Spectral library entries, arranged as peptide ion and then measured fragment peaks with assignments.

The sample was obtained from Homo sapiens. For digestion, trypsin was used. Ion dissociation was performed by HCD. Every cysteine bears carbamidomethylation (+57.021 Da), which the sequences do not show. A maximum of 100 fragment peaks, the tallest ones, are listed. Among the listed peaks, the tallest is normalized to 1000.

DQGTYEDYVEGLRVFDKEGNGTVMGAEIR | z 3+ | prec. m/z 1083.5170
101.072(77) (imm Q)
120.081(83) (imm F)
129.103(162)
133.061(764)
136.076(334) (imm Y)
159.077(93) (internal GT)
169.135(80)
175.120(394) (y1)
178.054(356)
197.131(79)
210.025(116)
226.083(111) (b2-H2O)
227.066(301) (b2-NH3)
244.093(992) (b2)
266.150(236)
284.160(325)
288.204(728) (y2)
301.115(432) (b3)
355.236(243)
365.219(275)
367.125(66)
383.231(303)
384.152(238) (b4-H2O)
402.164(431) (b4)
499.299(537)
530.188(74)
545.306(222) (y5)
546.298(67)
547.214(98) (b5-H2O)
548.202(85) (b5-NH3)
612.379(84)
676.342(241) (y6)
681.347(455) (y13²⁺)
685.294(86)
775.403(193) (y7)
809.289(111) (b7)
854.449(66)
876.455(82) (y8)
891.956(252)
933.472(271) (y9)
939.974(85) (y17²⁺)
940.473(182) (y17²⁺ M+1)
949.792(78)
950.117(220)
983.470(79) (y26³⁺)
984.134(89)
997.153(72)
997.541(80)
1002.487(336) (y27³⁺)
1016.502(69) (y19-NH3²⁺)
1025.031(493) (y19²⁺)
1027.458(110)
1034.530(75)
1039.154(112)
1039.499(374)
1045.167(153) (y28³⁺)
1045.512(384)
1045.833(462)
1057.499(100)
1066.155(154)
1071.828(187)
1074.013(72)
1077.513(531) (parent-H2O³⁺)
1078.819(183)
1081.042(66) (y20-NH3²⁺)
1089.551(576) (y20²⁺)
1089.770(64)
1101.489(67) (b19²⁺)
1104.554(462) (y11)
1105.529(99)
1139.104(319) (y21²⁺)
1140.077(214)
1212.598(96)
1213.618(190)
1220.621(688) (y22²⁺)
1222.091(187)
1228.111(185)
1233.579(231) (y12)
1270.113(198)
1278.146(564) (y23²⁺)
1279.118(527)
1312.614(84)
1323.614(87)
1330.622(344)
1334.135(189) (y24-NH3²⁺)
1334.619(106)
1342.659(607) (y24²⁺)
1361.671(265) (y13)
1415.640(111)
1424.195(476) (y25²⁺)
1424.690(1000) (y25²⁺ M+1)
1425.663(295)
1475.186(272)
1477.676(69)
1481.160(91) (b27²⁺)
1494.200(80) (y27-H2O²⁺)
1494.686(205) (y27-NH3²⁺)
1503.239(653) (y27²⁺)
1782.916(556)
1887.817(112) (b16)
Estimated probability: 99%

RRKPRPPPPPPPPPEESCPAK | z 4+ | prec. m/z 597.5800
110.072(27)
126.056(25)
129.103(57) (y1-H2O)
136.076(22)
147.113(12) (y1)
195.114(22) (internal PP)
197.732(27)
197.737(137)
266.151(11)
315.204(21) (y3)
329.212(220) (b8³⁺)
333.193(11)
352.231(42)
361.562(1000) (b9³⁺)
363.204(75)
393.914(507) (b10³⁺)
426.265(145) (b11³⁺)
458.615(38) (b12³⁺)
491.300(12)
500.263(29)
507.734(26) (y9²⁺)
542.342(11)
556.260(37) (y10²⁺)
562.267(28) (y5)
569.321(28)
581.852(20) (b10-NH3²⁺)
590.367(30) (b10²⁺)
630.378(10) (b11-NH3²⁺)
638.894(27) (b11²⁺)
691.310(31) (y6)
820.352(20) (y7)
917.407(177) (y8)
1014.460(195) (y9)
1111.513(115) (y10)
1208.565(28) (y11)
Estimated probability: 99%